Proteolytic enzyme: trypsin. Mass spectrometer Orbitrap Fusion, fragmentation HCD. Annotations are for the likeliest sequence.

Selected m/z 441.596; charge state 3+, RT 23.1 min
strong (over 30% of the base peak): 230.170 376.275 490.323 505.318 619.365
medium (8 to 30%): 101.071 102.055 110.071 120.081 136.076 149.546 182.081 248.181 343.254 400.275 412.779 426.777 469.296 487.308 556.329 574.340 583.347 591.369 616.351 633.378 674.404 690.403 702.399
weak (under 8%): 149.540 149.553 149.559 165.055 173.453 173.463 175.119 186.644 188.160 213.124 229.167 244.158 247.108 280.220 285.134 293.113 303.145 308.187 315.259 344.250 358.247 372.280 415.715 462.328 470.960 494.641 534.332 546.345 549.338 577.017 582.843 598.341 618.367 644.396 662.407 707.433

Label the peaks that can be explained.
mz,ion
376.275,y1
505.318,y2
633.378,y3
343.254,b1
490.323,b2
619.365,b3
690.403,b4
487.308,y2-H2O
244.158,y2-H2O^2
616.351,y3-NH3
308.187,y3-H2O^2
315.259,a1
462.328,a2
591.369,a3
662.407,a4
101.071,imm. Q
102.055,imm. E
120.081,imm. F
230.170,intact tag

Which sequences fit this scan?
(+229.16)-LFEAQEK(+229.16) [0.99]